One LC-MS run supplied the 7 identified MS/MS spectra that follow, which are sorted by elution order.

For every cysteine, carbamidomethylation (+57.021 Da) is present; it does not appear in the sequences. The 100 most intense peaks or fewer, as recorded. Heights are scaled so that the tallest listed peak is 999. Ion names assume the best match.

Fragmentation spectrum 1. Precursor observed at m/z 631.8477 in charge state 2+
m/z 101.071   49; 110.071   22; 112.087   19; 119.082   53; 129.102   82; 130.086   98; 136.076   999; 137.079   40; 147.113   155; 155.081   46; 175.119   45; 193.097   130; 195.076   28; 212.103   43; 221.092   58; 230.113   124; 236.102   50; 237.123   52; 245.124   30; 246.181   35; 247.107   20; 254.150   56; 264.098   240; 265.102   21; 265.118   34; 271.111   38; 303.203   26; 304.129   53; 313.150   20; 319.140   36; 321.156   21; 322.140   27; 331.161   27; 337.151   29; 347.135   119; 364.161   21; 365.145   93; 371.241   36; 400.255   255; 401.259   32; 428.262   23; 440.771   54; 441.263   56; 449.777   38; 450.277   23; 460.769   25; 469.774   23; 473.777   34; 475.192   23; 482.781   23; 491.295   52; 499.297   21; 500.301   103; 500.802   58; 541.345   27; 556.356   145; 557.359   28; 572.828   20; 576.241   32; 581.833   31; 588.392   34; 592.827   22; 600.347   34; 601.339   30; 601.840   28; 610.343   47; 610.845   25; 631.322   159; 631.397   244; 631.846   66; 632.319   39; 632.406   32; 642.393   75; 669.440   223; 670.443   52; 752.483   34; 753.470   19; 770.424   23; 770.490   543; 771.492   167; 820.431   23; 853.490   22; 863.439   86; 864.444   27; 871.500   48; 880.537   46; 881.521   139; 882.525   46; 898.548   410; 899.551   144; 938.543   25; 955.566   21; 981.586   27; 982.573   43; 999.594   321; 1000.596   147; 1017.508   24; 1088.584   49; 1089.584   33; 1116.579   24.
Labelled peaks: 147.113 -> y1 +K; 246.181 -> y2 +V; 303.203 -> y3 +G; 400.255 -> y4 +P; 556.356 -> y5 +R; 669.440 -> y6 +L; 770.490 -> y7 +T; 898.548 -> y8 +Q; 449.777 -> y8(2+); 999.594 -> y9 +T; 500.301 -> y9(2+); 581.833 -> y10(2+) +Y; 264.098 -> b2 +[+43.0058]-GY; 365.145 -> b3 +T; 863.439 -> b7; 1017.508 -> b9 +PG; 1116.579 -> b10 +V; 129.102 -> y1-18; 130.086 -> y1-17; 752.483 -> y7-18; 880.537 -> y8-18; 881.521 -> y8-17; 440.771 -> y8-18(2+); 441.263 -> y8-17(2+); 981.586 -> y9-18; 982.573 -> y9-17; 491.295 -> y9-18(2+); 572.828 -> y10-18(2+); 347.135 -> b3-18; 475.192 -> b4-18; 576.241 -> b5-18; 236.102 -> a2; 337.151 -> a3; 1088.584 -> a10; 631.846 -> p(2+); 155.081 -> int. PG; 212.103 -> int. TQ-18; 230.113 -> int. TQ; 237.123 -> int. YT-28; 247.107 -> int. YT-18; 254.150 -> int. PGV; 265.118 -> int. YT; 313.150 -> int. TQT-18; 331.161 -> int. TQT; 371.241 -> int. TLR; 499.297 -> int. QTLR; 101.071 -> Imm-Q; 112.087 -> Imm-R-17; 136.076 -> Imm-Y; 137.079 -> Imm-Y isotope; 265.102 -> b2 isotope; 401.259 -> y4 isotope; 450.277 -> y8(2+) isotope; 500.802 -> y9(2+) isotope; 557.359 -> y5 isotope; 670.443 -> y6 isotope; 771.492 -> y7 isotope; 864.444 -> b7 isotope; 882.525 -> y8-17 isotope; 899.551 -> y8 isotope; 1000.596 -> y9 isotope; 1089.584 -> a10 isotope
Proposed sequence: [+43.0058]-GYTQTLRPGVK 0.99
PTMs: carbamylation on the N-terminus | Molecular formula: C55H91N17O17 | Share of listed intensity explained: 79%

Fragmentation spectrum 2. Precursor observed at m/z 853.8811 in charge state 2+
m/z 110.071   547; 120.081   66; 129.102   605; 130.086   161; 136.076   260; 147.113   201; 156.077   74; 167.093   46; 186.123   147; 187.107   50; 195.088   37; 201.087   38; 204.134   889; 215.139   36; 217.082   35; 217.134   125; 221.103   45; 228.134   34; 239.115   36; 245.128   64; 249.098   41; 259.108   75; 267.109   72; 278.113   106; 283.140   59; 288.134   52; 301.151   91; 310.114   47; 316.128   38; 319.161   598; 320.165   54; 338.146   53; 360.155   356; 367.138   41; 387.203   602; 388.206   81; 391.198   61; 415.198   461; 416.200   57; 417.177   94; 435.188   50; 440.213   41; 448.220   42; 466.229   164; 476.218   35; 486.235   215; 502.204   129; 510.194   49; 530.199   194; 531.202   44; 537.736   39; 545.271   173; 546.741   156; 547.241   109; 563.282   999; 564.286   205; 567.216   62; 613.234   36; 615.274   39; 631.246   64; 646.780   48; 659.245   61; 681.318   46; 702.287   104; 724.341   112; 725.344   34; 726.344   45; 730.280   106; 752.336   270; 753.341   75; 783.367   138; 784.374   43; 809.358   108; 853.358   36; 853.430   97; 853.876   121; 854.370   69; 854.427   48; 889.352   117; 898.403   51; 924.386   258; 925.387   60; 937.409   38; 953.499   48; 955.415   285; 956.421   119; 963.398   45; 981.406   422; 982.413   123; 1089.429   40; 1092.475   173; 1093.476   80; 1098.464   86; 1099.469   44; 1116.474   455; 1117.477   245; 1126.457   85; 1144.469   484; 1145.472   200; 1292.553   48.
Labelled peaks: 147.113 -> y1 +K; 204.134 -> y2 +G; 319.161 -> y3 +D; 466.229 -> y4 +F; 563.282 -> y5 +P; 726.344 -> y6 +Y; 783.367 -> y7 +G; 898.403 -> y8 +D; 955.415 -> y9 +G; 1092.475 -> y10 +H; 546.741 -> y10(2+); 1292.553 -> y12 +AE; 646.780 -> y12(2+); 259.108 -> b2 +[-17.0265]-QF; 316.128 -> b3 +G; 415.198 -> b4 +V; 486.235 -> b5 +A; 615.274 -> b6 +E; 752.336 -> b7 +H; 809.358 -> b8 +G; 924.386 -> b9 +D; 981.406 -> b10 +G; 1144.469 -> b11 +Y; 129.102 -> y1-18; 130.086 -> y1-17; 186.123 -> y2-18; 187.107 -> y2-17; 301.151 -> y3-18; 448.220 -> y4-18; 545.271 -> y5-18; 937.409 -> y9-18; 537.736 -> y10-18(2+); 963.398 -> b10-18; 1126.457 -> b11-18; 288.134 -> a3; 387.203 -> a4; 724.341 -> a7; 1116.474 -> a11; 853.876 -> p(2+); 167.093 -> int. HG-28; 195.088 -> int. HG; 201.087 -> int. AE; 217.134 -> int. PF-28; 228.134 -> int. GVA; 239.115 -> int. EH-28; 245.128 -> int. PF; 249.098 -> int. EH-18; 267.109 -> int. EH; 310.114 -> int. HGD; 338.146 -> int. AEH; 360.155 -> int. PFD; 367.138 -> int. HGDG; 417.177 -> int. PFDG; 110.071 -> Imm-H; 120.081 -> Imm-F; 136.076 -> Imm-Y; 320.165 -> y3 isotope; 388.206 -> a4 isotope; 416.200 -> b4 isotope; 547.241 -> y10(2+) isotope; 564.286 -> y5 isotope; 725.344 -> a7 isotope; 753.341 -> b7 isotope; 784.374 -> y7 isotope; 925.387 -> b9 isotope; 956.421 -> y9 isotope; 982.413 -> b10 isotope; 1093.476 -> y10 isotope; 1117.477 -> a11 isotope; 1145.472 -> b11 isotope
Proposed sequence: [-17.0265]-QFGVAEHGDGYPFDGK 0.99
PTMs: cyclisation to pyroglutamate on the N-terminus | Molecular formula: C78H103N19O25 | Share of listed intensity explained: 86%

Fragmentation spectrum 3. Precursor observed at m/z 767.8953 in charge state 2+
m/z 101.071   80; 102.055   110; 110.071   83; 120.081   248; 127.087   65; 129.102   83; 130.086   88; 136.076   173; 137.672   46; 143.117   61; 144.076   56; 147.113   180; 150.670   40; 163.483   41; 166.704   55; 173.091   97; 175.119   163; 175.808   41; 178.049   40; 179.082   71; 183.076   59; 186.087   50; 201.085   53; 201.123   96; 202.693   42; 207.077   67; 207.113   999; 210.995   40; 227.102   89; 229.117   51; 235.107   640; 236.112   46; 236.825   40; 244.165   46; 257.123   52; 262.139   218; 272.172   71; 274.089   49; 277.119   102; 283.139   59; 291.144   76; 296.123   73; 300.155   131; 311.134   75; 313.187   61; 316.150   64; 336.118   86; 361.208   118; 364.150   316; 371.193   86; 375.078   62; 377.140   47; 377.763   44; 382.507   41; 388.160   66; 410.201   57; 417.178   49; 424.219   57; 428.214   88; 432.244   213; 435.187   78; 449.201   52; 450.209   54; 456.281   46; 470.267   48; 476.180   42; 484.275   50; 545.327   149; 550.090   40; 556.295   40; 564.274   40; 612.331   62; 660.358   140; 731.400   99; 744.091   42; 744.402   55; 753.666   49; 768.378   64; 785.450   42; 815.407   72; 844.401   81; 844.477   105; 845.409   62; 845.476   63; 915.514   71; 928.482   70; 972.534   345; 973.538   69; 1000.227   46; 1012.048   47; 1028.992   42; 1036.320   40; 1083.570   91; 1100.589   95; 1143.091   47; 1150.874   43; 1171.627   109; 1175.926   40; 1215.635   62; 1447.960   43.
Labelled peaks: 147.113 -> y1 +K; 262.139 -> y2 +D; 361.208 -> y3 +V; 432.244 -> y4 +A; 545.327 -> y5 +I; 660.358 -> y6 +N[+0.9840]; 844.477 -> y8 +LA; 915.514 -> y9 +A; 972.534 -> y10 +G; 1100.589 -> y11 +Q; 1171.627 -> y12 +A; 235.107 -> b2 +SF; 364.150 -> b3 +E; 435.187 -> b4 +A; 129.102 -> y1-18; 130.086 -> y1-17; 1083.570 -> y11-17; 417.178 -> b4-18; 207.113 -> a2; 173.091 -> int. EA-28; 183.076 -> int. EA-18; 186.087 -> int. QG; 201.085 -> int. EA; 201.123 -> int. N[+0.9840]I-28; 229.117 -> int. N[+0.9840]I; 257.123 -> int. AQG; 277.119 -> int. FE; 300.155 -> int. LAN[+0.9840]; 313.187 -> int. GALA; 371.193 -> int. ALAN[+0.9840]; 101.071 -> Imm-Q; 102.055 -> Imm-E; 120.081 -> Imm-F; 236.112 -> b2 isotope; 845.476 -> y8 isotope; 973.538 -> y10 isotope
Proposed sequence: SFEAQGALAN[+0.9840]IAVDK 0.99
PTMs: deamidation on N10 | Molecular formula: C67H107N17O24 | Share of listed intensity explained: 59%

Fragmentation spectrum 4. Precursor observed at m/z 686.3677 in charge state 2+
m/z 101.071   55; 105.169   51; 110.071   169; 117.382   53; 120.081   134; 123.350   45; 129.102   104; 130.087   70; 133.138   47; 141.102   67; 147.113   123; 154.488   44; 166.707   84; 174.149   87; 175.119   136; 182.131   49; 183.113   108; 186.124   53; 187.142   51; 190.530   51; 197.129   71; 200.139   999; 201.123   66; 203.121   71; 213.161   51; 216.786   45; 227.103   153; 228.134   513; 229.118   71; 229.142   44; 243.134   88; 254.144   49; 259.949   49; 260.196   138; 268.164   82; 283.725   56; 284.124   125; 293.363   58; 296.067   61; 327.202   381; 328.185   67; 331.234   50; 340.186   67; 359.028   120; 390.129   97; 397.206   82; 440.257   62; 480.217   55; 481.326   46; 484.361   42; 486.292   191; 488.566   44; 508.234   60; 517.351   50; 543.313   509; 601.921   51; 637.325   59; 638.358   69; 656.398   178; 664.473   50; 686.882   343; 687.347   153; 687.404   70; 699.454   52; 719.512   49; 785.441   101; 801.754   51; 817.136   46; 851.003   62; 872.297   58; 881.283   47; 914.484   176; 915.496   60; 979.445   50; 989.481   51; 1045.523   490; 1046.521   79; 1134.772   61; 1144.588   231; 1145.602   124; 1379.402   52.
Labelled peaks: 147.113 -> y1 +K; 260.196 -> y2 +L; 486.292 -> y4 +PE; 543.313 -> y5 +G; 656.398 -> y6 +L; 785.441 -> y7 +E; 914.484 -> y8 +E; 1045.523 -> y9 +M; 1144.588 -> y10 +V; 228.134 -> b2 +NL; 327.202 -> b3 +V; 129.102 -> y1-18; 130.087 -> y1-17; 200.139 -> a2; 213.161 -> int. LV; 227.103 -> int. PE; 243.134 -> int. EL; 268.164 -> int. LGP; 284.124 -> int. GPE; 340.186 -> int. PEL; 390.129 -> int. MEE; 397.206 -> int. ELGP; 1046.521 -> y9 isotope; 1145.602 -> y10 isotope
Proposed sequence: NLVMEELGPELK 0.99
PTMs: none | Molecular formula: C60H102N14O20S | Share of listed intensity explained: 57%

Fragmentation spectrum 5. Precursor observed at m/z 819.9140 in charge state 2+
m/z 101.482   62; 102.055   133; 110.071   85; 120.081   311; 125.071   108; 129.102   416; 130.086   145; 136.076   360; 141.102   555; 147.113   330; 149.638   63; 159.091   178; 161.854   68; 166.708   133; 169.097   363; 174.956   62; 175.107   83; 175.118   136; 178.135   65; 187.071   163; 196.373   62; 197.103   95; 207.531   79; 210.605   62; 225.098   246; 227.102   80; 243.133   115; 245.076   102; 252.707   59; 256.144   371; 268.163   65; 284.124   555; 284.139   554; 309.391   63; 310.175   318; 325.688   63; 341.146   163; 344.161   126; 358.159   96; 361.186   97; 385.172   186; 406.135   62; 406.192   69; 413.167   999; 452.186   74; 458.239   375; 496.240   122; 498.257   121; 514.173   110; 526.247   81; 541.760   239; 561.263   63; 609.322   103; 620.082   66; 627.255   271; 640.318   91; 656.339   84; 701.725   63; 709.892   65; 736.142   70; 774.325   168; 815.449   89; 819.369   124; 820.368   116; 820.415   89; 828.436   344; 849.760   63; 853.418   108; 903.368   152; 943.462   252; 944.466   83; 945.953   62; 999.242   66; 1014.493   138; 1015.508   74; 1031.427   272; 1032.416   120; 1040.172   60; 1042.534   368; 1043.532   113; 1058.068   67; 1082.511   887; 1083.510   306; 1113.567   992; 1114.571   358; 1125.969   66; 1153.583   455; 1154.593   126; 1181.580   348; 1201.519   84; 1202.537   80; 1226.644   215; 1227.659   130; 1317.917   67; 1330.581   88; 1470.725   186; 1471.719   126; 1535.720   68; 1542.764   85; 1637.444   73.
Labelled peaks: 175.107 -> y2 +GV; 361.186 -> y3 +W; 458.239 -> y4 +P; 828.436 -> y7 +RDV; 943.462 -> y8 +D; 1042.534 -> y9 +V; 1113.567 -> y10 +A; 1226.644 -> y11 +I; 1470.725 -> y13 +DE; 169.097 -> b2 +PA; 284.124 -> b3 +D; 413.167 -> b4 +E; 526.247 -> b5 +I; 1082.511 -> b10; 541.760 -> b10(2+); 1181.580 -> b11 +V; 141.102 -> a2; 385.172 -> a4; 498.257 -> a5; 1153.583 -> a11; 187.071 -> int. AD; 243.133 -> int. EI; 245.076 -> int. DE; 256.144 -> int. PW-28; 284.139 -> int. PW; 358.159 -> int. DEI; 102.055 -> Imm-E; 159.091 -> Imm-W; 944.466 -> y8 isotope; 1043.532 -> y9 isotope; 1083.510 -> b10 isotope; 1114.571 -> y10 isotope; 1154.593 -> a11 isotope; 1471.719 -> y13 isotope
Proposed sequence: PADEIAVDRDVPWGV 0.99
PTMs: none | Molecular formula: C73H111N19O24 | Share of listed intensity explained: 58%

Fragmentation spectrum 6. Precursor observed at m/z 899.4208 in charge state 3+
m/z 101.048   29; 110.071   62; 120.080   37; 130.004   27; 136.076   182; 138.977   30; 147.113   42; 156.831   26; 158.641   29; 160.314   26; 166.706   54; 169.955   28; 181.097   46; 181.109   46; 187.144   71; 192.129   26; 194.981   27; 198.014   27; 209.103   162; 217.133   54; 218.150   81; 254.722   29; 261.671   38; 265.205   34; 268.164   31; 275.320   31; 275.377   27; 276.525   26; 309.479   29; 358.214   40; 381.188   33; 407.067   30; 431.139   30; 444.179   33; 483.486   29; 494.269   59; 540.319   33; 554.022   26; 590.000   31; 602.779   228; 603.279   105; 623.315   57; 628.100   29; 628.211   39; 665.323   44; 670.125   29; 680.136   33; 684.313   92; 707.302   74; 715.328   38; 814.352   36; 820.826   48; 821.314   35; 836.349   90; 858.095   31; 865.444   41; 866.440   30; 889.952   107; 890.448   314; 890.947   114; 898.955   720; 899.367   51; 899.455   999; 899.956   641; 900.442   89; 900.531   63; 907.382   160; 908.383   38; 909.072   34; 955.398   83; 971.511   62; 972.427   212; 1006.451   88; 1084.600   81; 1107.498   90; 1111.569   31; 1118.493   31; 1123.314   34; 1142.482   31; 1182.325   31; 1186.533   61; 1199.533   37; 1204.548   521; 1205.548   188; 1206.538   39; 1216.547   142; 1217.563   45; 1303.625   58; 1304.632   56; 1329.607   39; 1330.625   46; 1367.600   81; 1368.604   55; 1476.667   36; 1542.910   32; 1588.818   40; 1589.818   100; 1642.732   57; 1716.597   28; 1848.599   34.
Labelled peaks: 147.113 -> y1 +K; 218.150 -> y2 +A; 707.302 -> y6; 836.349 -> y7 +E; 907.382 -> y8 +A; 1006.451 -> y9 +V; 1107.498 -> y10 +T; 1204.548 -> y11 +P; 602.779 -> y11(2+); 684.313 -> y12(2+) +Y; 972.427 -> b9; 1216.547 -> b11 +PF; 1186.533 -> y11-18; 955.398 -> b9-17; 187.144 -> a2; 358.214 -> int. PFI; 120.080 -> Imm-F; 136.076 -> Imm-Y; 603.279 -> y11(2+) isotope; 908.383 -> y8 isotope; 1205.548 -> y11 isotope
Proposed sequence: TLEDVNDNAPFIYPTVAEVCDDAK 0.90
PTMs: only the fixed ones | Molecular formula: C117H178N28O43S | Share of listed intensity explained: 31%

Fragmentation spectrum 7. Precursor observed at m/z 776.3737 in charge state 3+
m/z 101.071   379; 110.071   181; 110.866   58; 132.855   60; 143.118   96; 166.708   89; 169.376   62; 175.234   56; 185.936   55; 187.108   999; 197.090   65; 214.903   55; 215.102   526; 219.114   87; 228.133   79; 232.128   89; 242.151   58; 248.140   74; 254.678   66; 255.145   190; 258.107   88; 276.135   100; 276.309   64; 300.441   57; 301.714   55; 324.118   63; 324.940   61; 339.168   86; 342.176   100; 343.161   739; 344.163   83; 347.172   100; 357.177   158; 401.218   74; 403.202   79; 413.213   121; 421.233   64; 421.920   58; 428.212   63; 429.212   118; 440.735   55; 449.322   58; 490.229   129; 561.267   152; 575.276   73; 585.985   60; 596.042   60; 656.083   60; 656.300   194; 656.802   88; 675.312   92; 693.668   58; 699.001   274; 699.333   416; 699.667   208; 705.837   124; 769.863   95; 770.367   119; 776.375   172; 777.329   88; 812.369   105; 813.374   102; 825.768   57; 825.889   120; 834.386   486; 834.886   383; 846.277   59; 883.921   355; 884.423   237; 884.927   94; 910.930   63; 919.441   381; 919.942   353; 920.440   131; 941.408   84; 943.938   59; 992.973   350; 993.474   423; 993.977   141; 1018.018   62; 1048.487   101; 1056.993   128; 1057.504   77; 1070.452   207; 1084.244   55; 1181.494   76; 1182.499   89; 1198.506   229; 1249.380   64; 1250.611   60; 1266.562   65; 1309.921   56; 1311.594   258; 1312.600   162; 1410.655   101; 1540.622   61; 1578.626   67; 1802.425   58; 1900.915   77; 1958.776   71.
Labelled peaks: 255.145 -> y2 +HV; 342.176 -> y3 +S; 413.213 -> y4 +A; 675.312 -> y6 +FD; 812.369 -> y7 +H; 941.408 -> y8 +E; 1070.452 -> y9 +E; 1198.506 -> y10 +Q; 1311.594 -> y11 +L; 656.300 -> y11(2+); 1410.655 -> y12 +V; 705.837 -> y12(2+); 769.863 -> y13(2+) +Q; 834.386 -> y14(2+) +E; 883.921 -> y15(2+) +V; 919.441 -> y16(2+) +A; 992.973 -> y17(2+) +F; 1056.993 -> y18(2+) +Q; 215.102 -> b2 +DV; 343.161 -> b3 +Q; 490.229 -> b4 +F; 561.267 -> b5 +A; 1181.494 -> y10-17; 910.930 -> y16-17(2+); 1048.487 -> y18-17(2+); 197.090 -> b2-18; 187.108 -> a2; 770.367 -> p-18(3+); 219.114 -> int. FA; 228.133 -> int. VQ; 242.151 -> int. LQ; 248.140 -> int. QF-28; 258.107 -> int. EQ; 276.135 -> int. QF; 339.168 -> int. VEQ-18; 347.172 -> int. QFA; 357.177 -> int. VEQ; 428.212 -> int. AVEQ; 101.071 -> Imm-Q; 110.071 -> Imm-H; 344.163 -> b3 isotope; 656.802 -> y11(2+) isotope; 813.374 -> y7 isotope; 834.886 -> y14(2+) isotope; 884.423 -> y15(2+) isotope; 884.927 -> y15(2+) 2nd isotope; 919.942 -> y16(2+) isotope; 920.440 -> y16(2+) 2nd isotope; 993.474 -> y17(2+) isotope; 993.977 -> y17(2+) 2nd isotope; 1182.499 -> y10-17 isotope; 1312.600 -> y11 isotope
Proposed sequence: DVQFAVEQVLQEEHFDASHV 0.99
PTMs: none | Molecular formula: C103H151N27O35 | Share of listed intensity explained: 72%

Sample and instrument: Organism of origin: Homo sapiens. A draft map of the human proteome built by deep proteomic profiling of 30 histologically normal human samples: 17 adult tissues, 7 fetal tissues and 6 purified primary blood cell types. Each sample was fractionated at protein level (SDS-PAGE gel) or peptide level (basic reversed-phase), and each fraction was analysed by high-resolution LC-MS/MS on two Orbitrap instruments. Sample conditions: clinical group: histologically normal; time: adult; material: lung; extract: basic reversed-phase peptide fractionation; method: basic reversed-phase fractionation, LTQ Orbitrap Velos; fraction: 03. Fragmentation was carried out by HCD.